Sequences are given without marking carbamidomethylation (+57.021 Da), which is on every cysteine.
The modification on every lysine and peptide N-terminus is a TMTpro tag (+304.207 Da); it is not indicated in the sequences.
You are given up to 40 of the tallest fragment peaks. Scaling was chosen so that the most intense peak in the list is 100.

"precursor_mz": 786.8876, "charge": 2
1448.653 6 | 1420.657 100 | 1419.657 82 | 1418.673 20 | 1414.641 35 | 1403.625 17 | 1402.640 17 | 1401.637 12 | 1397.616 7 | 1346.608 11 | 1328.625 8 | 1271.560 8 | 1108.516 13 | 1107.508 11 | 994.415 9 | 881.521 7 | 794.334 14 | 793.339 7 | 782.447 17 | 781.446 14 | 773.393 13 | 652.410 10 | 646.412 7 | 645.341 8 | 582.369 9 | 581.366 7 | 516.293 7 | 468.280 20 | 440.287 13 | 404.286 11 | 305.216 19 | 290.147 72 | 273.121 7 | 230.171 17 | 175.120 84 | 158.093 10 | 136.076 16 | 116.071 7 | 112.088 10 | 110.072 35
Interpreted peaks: 175.120 is y1 | 290.147 is y2 | 468.280 is b1 | 305.216 is whole tag | 136.076 is Imm-Y | 781.446 is b4 | 440.287 is a1 | 112.088 is Imm-R-NH3 | 158.093 is y1-NH3 | 273.121 is y2-NH3 | 581.366 is b2
Top candidate: YLAEVACGDDR 99%
PTMs: only the fixed ones | Formula: C60[13C]7H106N16[15N]2O23S | Theoretical neutral mass: 1571.7574 Da | Precursor mass error: +2.0 ppm | Share of listed intensity explained: 34% | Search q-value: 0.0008 | Order not shown by the fragments: A3-E4, V5-D9

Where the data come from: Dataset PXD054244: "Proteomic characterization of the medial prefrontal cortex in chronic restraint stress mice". Sample from Mus musculus. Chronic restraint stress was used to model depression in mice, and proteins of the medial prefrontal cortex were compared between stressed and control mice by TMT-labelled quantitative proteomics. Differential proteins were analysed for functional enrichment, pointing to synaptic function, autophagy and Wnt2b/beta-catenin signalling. Conditions of this sample: material: medial prefrontal cortex. The peptides come from proteins digested with trypsin. MS used: Orbitrap Fusion Lumos.